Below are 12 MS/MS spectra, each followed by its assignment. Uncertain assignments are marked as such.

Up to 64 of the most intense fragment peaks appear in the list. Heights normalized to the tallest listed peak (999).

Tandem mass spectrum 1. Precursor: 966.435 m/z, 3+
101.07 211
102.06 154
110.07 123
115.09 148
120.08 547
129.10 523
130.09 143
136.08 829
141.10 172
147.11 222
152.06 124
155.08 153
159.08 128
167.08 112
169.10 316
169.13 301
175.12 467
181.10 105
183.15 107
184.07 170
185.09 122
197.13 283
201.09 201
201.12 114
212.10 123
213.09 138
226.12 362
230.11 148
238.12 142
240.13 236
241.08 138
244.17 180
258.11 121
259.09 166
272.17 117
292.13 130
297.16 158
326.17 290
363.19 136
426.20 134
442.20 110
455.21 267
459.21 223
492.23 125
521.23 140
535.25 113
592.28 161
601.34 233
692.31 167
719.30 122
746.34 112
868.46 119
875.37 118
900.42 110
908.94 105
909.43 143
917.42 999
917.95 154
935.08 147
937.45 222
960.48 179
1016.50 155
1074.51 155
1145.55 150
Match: GSS[Phospho]PDLAVSLPVEEYQEVPQAEESEK
Confidence: 45%
Next best: GSSPDLAVS[Phospho]LPVEEYQEVPQAEESEK (30%); GS[Phospho]SPDLAVSLPVEEYQEVPQAEESEK (10%); GSSPDLAVSLPVEEY[Phospho]QEVPQAEESEK (5%)
The peaks do not settle the modification site.
Protein match: Involucrin repeat protein (NCU02793, V5IRA6)
Measured neutral mass: 2896.283 Da
Fragment annotation (top candidate): 101.07 [imm(Q)], 102.06 [imm(E)], 129.10 [y1-H2O], 130.09 [y1-NH3], 136.08 [imm(Y)], 147.11 [y1], 297.16 [int. PQA], 326.17 [int. PDL], 363.19 [y3], 426.20 [int. PQAE], 455.21 [int. PVEE], 459.21 [y8++], 492.23 [y4], 692.31 [y6], 746.34 [int. PVEEYQ], 917.42 [y8], 1016.50 [y9], 1145.55 [y10]

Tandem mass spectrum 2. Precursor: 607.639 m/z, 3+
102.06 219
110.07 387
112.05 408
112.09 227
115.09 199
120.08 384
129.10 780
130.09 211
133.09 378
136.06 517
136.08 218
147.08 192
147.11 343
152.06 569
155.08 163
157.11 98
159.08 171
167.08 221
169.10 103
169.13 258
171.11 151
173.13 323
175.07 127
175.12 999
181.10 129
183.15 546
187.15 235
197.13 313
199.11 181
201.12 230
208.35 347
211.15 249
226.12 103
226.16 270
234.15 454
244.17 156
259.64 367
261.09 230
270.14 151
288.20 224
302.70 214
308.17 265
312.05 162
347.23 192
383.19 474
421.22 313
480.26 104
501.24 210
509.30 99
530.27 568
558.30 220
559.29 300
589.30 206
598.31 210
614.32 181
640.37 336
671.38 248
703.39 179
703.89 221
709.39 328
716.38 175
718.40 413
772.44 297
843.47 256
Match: SSISS[Phospho]PIRGGGVLPGNSR
Confidence: 70%
Next best: SSIS[Phospho]SPIRGGGVLPGNSR (15%)
The peaks do not settle the modification site.
Protein match: Phosphatidylinositol:UDP-GlcNAc transferase PIG-C (NCU02137, Q7SE39)
Measured neutral mass: 1819.895 Da
Fragment annotation (top candidate): 112.09 [imm(R-NH3)], 147.08 [a2], 157.11 [y1-H2O], 175.07 [b2], 175.12 [y1], 270.14 [b3-H2O], 530.27 [y5], 640.37 [y13++], 718.40 [y15-H3PO4++]

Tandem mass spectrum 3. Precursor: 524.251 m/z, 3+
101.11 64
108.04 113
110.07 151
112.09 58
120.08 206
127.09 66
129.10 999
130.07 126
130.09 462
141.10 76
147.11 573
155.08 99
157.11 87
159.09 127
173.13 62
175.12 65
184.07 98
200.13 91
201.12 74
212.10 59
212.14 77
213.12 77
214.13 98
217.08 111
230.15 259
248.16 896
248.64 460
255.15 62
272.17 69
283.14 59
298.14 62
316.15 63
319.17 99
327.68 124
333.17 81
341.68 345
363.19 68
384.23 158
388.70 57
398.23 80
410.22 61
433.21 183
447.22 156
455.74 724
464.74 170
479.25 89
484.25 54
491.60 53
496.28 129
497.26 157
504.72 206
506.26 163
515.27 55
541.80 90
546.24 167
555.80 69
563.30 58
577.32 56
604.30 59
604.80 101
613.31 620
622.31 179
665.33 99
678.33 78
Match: RRNS[Phospho]WIDTVDTK
Confidence: 99%
Modified residues: phosphorylation on S4
Elemental formula: C63H104N21O24P
Intensity explained: 68%
Protein match: CASTOR ACT domain-containing protein (NCU09541, Q7S2C0)
Measured neutral mass: 1569.731 Da
Fragment annotation: 101.11 [imm(K)], 112.09 [imm(R-NH3)], 129.10 [y1-H2O], 130.09 [y1-NH3], 147.11 [y1], 157.11 [b2++], 159.09 [imm(W)], 173.13 [int. TV-CO], 201.12 [int. TV], 214.13 [b3++], 217.08 [int. DT], 230.15 [y2-H2O], 248.16 [y2], 248.64 [b4-H3PO4++], 298.14 [int. DTV-H2O], 316.15 [int. DTV], 341.68 [b5-H3PO4++], 363.19 [y3], 398.23 [b6-H3PO4++], 410.22 [b3-NH3], 455.74 [b7-H3PO4++], 491.60 [parent-H3PO4+++], 496.28 [b4-H3PO4], 504.72 [b7++], 506.26 [b8-H3PO4++], 546.24 [b8-H2O++], 555.80 [b9-H3PO4++], 563.30 [y5], 613.31 [b10-H3PO4++], 678.33 [y6]

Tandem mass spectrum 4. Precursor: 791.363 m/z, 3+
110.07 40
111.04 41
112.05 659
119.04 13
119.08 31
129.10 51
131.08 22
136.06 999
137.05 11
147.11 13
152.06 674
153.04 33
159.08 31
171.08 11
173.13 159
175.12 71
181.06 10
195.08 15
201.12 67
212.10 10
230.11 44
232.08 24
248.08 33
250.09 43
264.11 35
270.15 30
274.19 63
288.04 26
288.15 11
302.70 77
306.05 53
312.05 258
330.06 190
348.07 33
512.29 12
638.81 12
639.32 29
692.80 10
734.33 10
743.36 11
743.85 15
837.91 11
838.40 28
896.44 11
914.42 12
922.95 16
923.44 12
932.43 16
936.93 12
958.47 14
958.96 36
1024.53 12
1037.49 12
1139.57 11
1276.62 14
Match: SLSAAS[Phospho]TGGGQVHDQQQQSHIR
Confidence: 65%
Next best: SLSAAST[Phospho]GGGQVHDQQQQSHIR (25%)
The peaks do not settle the modification site.
Protein match: C2H2 type zinc finger domain-containing protein (NCU07952, Q7S932)
Measured neutral mass: 2371.067 Da
Fragment annotation (top candidate): 110.07 [imm(H)], 173.13 [a2], 175.12 [y1], 201.12 [b2], 270.15 [b3-H2O], 288.15 [b3], 512.29 [y4], 638.81 [y10++], 837.91 [y15++], 922.95 [y17-H3PO4++], 958.47 [y18-H3PO4++], 1024.53 [y8], 1037.49 [y20-H3PO4++], 1139.57 [y9], 1276.62 [y10]

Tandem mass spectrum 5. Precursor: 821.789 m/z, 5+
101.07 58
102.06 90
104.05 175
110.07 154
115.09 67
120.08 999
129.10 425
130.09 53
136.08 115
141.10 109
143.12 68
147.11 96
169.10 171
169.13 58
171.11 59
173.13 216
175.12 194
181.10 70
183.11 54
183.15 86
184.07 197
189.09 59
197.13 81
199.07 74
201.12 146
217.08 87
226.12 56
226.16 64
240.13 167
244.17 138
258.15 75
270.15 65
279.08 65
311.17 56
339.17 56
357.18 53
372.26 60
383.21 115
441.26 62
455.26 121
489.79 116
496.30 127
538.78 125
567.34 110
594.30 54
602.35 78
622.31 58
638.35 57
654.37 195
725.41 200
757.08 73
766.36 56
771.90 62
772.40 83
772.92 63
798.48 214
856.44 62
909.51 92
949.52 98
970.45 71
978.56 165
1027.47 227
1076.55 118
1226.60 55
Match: KGASMFGSGFGLSLSEPAAAETKDEAMESAAPT[Phospho]PVTEKPK
Confidence: 90%
Modified residues: phosphorylation on T33
Elemental formula: C174H279N44O64PS2
Intensity explained: 63%
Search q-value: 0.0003
Protein match: Nucleoporin Nup159/Nup146 N-terminal domain-containing protein (NCU08604, Q7SDF8)
Measured neutral mass: 4103.909 Da
Fragment annotation: 102.06 [imm(E)], 104.05 [imm(M)], 120.08 [b3-H2O++], 129.10 [y1-H2O], 130.09 [y1-NH3], 143.12 [int. GL-CO], 147.11 [y1], 169.10 [b2-NH3], 169.13 [int. PV-CO], 171.11 [int. GL], 173.13 [int. LS-CO], 183.11 [int. LS-H2O], 189.09 [int. SE-CO], 197.13 [int. PV], 199.07 [int. SE-H2O], 201.12 [int. LS], 217.08 [int. SE], 226.16 [y2-H2O], 240.13 [b3-NH3], 244.17 [y2], 258.15 [int. EK], 279.08 [int. PT[Phospho]], 311.17 [int. PAAA], 372.26 [y3], 441.26 [y8-H3PO4++], 489.79 [y9-H3PO4++], 538.78 [y9++], 602.35 [y5], 622.31 [b6], 766.36 [b8], 798.48 [y7], 970.45 [b10], 978.56 [y9-H3PO4], 1027.47 [b11], 1076.55 [y9]

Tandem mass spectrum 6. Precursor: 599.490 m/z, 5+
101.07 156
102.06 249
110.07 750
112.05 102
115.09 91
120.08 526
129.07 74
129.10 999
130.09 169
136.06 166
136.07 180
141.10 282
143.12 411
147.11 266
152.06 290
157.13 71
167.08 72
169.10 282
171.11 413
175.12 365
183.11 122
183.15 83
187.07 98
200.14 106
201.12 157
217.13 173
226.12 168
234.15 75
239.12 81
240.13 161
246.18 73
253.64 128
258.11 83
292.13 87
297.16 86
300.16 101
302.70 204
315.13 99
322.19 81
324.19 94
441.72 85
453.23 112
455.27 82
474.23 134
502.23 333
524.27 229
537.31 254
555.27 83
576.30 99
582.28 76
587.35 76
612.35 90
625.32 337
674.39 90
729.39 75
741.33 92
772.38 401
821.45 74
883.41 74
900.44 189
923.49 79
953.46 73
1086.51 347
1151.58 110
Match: VAPAAGAS[Phospho]PSAKPQYTQHPMSDAIGSFVK
Confidence: 70%
Next best: VAPAAGASPS[Phospho]AKPQYTQHPMSDAIGSFVK (10%); VAPAAGASPSAKPQY[Phospho]TQHPMSDAIGSFVK (10%)
The peaks do not settle the modification site.
Protein match: Endoplasmic reticulum protein (NCU06968, Q7SAI1)
Measured neutral mass: 2992.414 Da
Fragment annotation (top candidate): 101.07 [imm(Q)], 110.07 [imm(H)], 120.08 [imm(F)], 129.10 [y1-H2O], 130.09 [y1-NH3], 136.07 [imm(Y)], 143.12 [a2], 147.11 [y1], 171.11 [b2], 240.13 [int. APA], 246.18 [y2], 292.13 [int. GSF], 297.16 [int. PAAG], 300.16 [int. DAI], 537.31 [y5], 576.30 [y11++], 923.49 [y9], 953.46 [y17++], 1151.58 [y11]

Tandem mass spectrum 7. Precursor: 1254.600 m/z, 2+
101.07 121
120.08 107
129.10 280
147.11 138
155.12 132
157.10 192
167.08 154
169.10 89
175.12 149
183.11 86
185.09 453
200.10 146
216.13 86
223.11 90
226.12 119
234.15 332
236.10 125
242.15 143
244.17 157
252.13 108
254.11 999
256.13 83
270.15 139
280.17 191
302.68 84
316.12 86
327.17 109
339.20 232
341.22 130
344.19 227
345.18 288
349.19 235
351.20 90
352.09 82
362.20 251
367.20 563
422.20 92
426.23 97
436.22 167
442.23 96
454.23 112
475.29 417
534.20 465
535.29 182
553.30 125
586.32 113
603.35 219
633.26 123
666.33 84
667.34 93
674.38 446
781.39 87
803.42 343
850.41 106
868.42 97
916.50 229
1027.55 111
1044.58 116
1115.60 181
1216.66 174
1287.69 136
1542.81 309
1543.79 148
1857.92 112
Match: SPS[Phospho]ISVGGGGSPSAATAQLEAQLQSK
Confidence: 80%
Next best: S[Phospho]PSISVGGGGSPSAATAQLEAQLQSK (15%)
The peaks do not settle the modification site.
Protein match: M protein repeat protein (NCU01327, Q1K7U4)
Measured neutral mass: 2507.185 Da
Fragment annotation (top candidate): 101.07 [imm(Q)], 129.10 [y1-H2O], 147.11 [y1], 157.10 [a2], 167.08 [b2-H2O], 185.09 [b2], 200.10 [int. AQ], 216.13 [y2-H2O], 234.15 [y2], 242.15 [int. QL], 254.11 [b3-H3PO4], 256.13 [int. PSA], 327.17 [int. PSAA], 344.19 [y3-H2O], 345.18 [y3-NH3], 352.09 [b3], 362.20 [y3], 367.20 [b4-H3PO4], 442.23 [int. AQLE], 454.23 [b5-H3PO4], 475.29 [y4], 534.20 [b5-H2O], 553.30 [b6-H3PO4], 586.32 [y5-NH3], 603.35 [y5], 633.26 [b6-H2O], 667.34 [b8-H3PO4], 674.38 [y6], 781.39 [b10-H3PO4], 803.42 [y7], 868.42 [b11-H3PO4], 916.50 [y8], 1027.55 [y9-NH3], 1044.58 [y9], 1115.60 [y10], 1216.66 [y11], 1287.69 [y12], 1542.81 [y15], 1857.92 [y20]

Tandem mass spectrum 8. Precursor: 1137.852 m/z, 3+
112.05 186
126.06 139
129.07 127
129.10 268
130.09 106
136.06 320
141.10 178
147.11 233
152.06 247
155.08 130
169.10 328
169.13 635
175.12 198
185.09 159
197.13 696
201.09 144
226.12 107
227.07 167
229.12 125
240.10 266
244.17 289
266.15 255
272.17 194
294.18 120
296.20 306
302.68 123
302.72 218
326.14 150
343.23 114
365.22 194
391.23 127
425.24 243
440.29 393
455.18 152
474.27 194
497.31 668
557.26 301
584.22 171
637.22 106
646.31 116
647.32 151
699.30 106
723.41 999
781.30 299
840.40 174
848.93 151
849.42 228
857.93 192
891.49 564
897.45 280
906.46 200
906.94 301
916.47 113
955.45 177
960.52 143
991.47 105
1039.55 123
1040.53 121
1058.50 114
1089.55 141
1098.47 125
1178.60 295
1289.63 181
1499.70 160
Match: QQETNGEKAESETPAPVVEAEES[Phospho]PAPEGPPVK
Confidence: 90%
Modified residues: phosphorylation on S23
Elemental formula: C141H224N37O59P
Intensity explained: 37%
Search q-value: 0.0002
Protein match: Uncharacterized protein (NCU07409, Q7S0U6)
Measured neutral mass: 3410.534 Da
Fragment annotation: 129.10 [y1-H2O], 130.09 [y1-NH3], 147.11 [y1], 240.10 [b2-NH3], 266.15 [int. PAP], 294.18 [int. PPV], 296.20 [int. PVV], 343.23 [y3], 365.22 [int. PAPV], 425.24 [int. PVVE], 440.29 [y4], 497.31 [y5], 723.41 [y7], 891.49 [y9], 960.52 [y10-H3PO4], 1058.50 [y10], 1089.55 [y11-H3PO4], 1098.47 [b10-NH3], 1289.63 [y13-H3PO4]

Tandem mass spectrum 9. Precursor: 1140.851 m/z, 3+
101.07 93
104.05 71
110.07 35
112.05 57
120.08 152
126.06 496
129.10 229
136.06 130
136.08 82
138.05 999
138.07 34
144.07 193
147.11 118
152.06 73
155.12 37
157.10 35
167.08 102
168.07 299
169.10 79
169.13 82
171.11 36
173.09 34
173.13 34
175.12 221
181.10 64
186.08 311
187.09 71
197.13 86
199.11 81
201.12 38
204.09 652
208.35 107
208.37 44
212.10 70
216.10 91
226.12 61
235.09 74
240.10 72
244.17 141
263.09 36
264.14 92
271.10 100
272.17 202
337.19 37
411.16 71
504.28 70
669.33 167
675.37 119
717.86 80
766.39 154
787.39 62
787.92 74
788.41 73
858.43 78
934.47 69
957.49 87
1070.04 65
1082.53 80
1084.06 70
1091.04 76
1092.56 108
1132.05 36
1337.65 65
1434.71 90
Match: MMSQSSEASTSSVAAPVAS[Phospho]PPPPADVSTNPFHR
Confidence: 85%
Modified residues: phosphorylation on S19
Elemental formula: C141H223N40O53PS2
Intensity explained: 19%
Protein match: Actin cytoskeleton-regulatory complex protein pan-1 (pan-1, Q7SAT8)
Measured neutral mass: 3419.531 Da
Fragment annotation: 101.07 [imm(Q)], 104.05 [imm(M)], 110.07 [imm(H)], 120.08 [imm(F)], 175.12 [y1], 235.09 [a2], 263.09 [b2], 669.33 [y12++], 717.86 [y13++], 766.39 [y14++], 858.43 [y7], 934.47 [y18-H3PO4++], 957.49 [y8], 1337.65 [y12], 1434.71 [y13]

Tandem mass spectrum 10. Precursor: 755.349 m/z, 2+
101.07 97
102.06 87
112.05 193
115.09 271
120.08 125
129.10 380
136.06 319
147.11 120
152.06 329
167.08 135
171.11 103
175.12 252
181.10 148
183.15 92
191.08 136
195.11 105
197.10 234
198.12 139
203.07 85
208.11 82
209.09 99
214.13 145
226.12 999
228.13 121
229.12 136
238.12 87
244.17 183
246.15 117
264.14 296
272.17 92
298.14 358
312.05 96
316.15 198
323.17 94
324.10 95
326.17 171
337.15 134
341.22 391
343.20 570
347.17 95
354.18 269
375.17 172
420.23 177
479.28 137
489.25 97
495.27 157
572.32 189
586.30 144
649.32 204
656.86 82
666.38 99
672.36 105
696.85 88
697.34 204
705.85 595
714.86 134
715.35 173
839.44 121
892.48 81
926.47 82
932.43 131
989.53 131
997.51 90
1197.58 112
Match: DSIVAS[Phospho]PTSPVSNR
Confidence: 45%
Next best: DSIVASPTS[Phospho]PVSNR (35%); DSIVASPT[Phospho]SPVSNR (10%)
The peaks do not settle the modification site.
Protein match: Signal transduction protein Syg1 (NCU04201, Q1K7D4)
Measured neutral mass: 1508.683 Da
Fragment annotation (top candidate): 175.12 [y1], 203.07 [b2], 298.14 [b3-H2O], 316.15 [b3], 420.23 [y8-H2O++], 572.32 [y5], 839.44 [y8-H2O], 926.47 [y9-H3PO4], 997.51 [y10-H3PO4]

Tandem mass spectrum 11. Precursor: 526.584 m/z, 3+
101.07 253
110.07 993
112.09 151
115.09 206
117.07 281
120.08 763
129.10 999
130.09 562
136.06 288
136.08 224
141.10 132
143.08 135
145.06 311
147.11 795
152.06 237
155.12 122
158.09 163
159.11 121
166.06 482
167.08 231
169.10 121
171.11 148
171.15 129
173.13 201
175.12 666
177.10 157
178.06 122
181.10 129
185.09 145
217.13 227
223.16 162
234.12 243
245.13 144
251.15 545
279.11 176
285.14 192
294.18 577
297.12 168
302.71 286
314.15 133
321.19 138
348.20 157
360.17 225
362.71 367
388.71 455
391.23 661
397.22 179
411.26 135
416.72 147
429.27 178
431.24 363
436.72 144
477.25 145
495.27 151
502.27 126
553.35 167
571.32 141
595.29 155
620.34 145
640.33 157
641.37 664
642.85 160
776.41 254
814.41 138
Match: IHADGTVS[Phospho]PTQPFK
Confidence: 85%
Modified residues: phosphorylation on S8
Elemental formula: C67H105N18O24P
Intensity explained: 38%
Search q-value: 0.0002
Protein match: Glycerol-3-phosphate O-acyltransferase (NCU05985, Q7S211)
Measured neutral mass: 1576.730 Da
Fragment annotation: 101.07 [imm(Q)], 110.07 [imm(H)], 120.08 [imm(F)], 129.10 [y1-H2O], 130.09 [y1-NH3], 147.11 [y1], 223.16 [a2], 251.15 [b2], 294.18 [y2], 391.23 [y3], 502.27 [y4-NH3], 595.29 [b6], 620.34 [y5]

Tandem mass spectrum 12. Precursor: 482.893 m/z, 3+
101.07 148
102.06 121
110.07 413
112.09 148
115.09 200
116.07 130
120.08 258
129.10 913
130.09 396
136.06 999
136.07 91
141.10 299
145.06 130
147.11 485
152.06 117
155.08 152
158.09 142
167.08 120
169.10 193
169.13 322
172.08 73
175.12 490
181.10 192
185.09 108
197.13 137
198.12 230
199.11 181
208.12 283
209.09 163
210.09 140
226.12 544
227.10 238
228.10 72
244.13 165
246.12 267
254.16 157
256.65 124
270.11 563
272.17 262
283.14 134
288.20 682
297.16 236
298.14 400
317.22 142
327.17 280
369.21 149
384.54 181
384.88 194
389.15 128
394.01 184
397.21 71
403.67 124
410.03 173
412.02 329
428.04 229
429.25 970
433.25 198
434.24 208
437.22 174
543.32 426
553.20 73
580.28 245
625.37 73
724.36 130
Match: TAAYHS[Phospho]LGFMLR
Confidence: 40%
Next best: T[Phospho]AAYHSLGFMLR (40%); TAAY[Phospho]HSLGFMLR (10%)
The peaks do not settle the modification site.
Protein match: Formylmethionine deformylase-like protein (NCU06557, Q7S9H6)
Measured neutral mass: 1445.657 Da
Fragment annotation (top candidate): 110.07 [imm(H)], 112.09 [imm(R-NH3)], 120.08 [imm(F)], 136.07 [imm(Y)], 155.08 [b2-H2O], 158.09 [y1-NH3], 175.12 [y1], 226.12 [b3-H2O], 244.13 [b3], 288.20 [y2], 403.67 [b7-H2O++]

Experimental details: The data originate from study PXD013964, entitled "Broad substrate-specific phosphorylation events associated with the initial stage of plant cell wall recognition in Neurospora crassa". Species: Neurospora crassa. Digestion was done with trypsin. The data come from Q Exactive.